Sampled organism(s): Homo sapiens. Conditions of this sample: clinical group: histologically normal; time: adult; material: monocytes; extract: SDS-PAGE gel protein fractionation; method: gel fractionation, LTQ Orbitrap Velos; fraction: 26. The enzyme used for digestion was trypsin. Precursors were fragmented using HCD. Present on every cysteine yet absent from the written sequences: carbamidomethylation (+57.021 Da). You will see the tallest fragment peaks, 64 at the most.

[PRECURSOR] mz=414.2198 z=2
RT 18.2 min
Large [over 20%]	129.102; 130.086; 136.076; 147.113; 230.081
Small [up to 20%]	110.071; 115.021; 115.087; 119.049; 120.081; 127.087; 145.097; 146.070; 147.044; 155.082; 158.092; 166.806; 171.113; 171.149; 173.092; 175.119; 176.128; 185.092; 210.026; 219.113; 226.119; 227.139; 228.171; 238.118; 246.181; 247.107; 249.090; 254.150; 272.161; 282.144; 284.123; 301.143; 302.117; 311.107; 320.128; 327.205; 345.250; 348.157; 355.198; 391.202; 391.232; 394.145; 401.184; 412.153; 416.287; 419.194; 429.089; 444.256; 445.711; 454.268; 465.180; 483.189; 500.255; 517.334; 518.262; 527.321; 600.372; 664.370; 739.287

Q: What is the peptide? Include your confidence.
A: YM[Oxidation]TAVVK
Chance of being right: 0.99

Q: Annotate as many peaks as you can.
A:
m/z 129.10: y1-H2O
m/z 130.09: y1-NH3
m/z 136.08: imm(Y)
m/z 145.10: internal-TA-CO
m/z 147.11: y1
m/z 155.08: internal-TA-H2O
m/z 171.11: internal-AV
m/z 173.09: internal-TA
m/z 228.17: y2-H2O
m/z 246.18: y2
m/z 247.11: b2-CH4SO
m/z 249.09: internal-M[Oxidation]T
m/z 254.15: internal-TAV-H2O
m/z 272.16: internal-TAV
m/z 302.12: internal-M[Oxidation]TA-H2O
m/z 311.11: b2
m/z 320.13: internal-M[Oxidation]TA
m/z 345.25: y3
m/z 348.16: b3-CH4SO
m/z 394.15: b3-H2O
m/z 412.15: b3
m/z 416.29: y4
m/z 419.19: b4-CH4SO
m/z 465.18: b4-H2O
m/z 483.19: b4
m/z 517.33: y5
m/z 518.26: b5-CH4SO
m/z 600.37: y6-CH4SO
m/z 664.37: y6

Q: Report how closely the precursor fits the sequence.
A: The error is -1.0 ppm, given a calculated m/z of 414.2202.

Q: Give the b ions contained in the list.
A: b2, b3 and b4.

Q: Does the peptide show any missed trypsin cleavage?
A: No, none.

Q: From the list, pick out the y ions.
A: y1, y2, y3, y4, y5 and y6.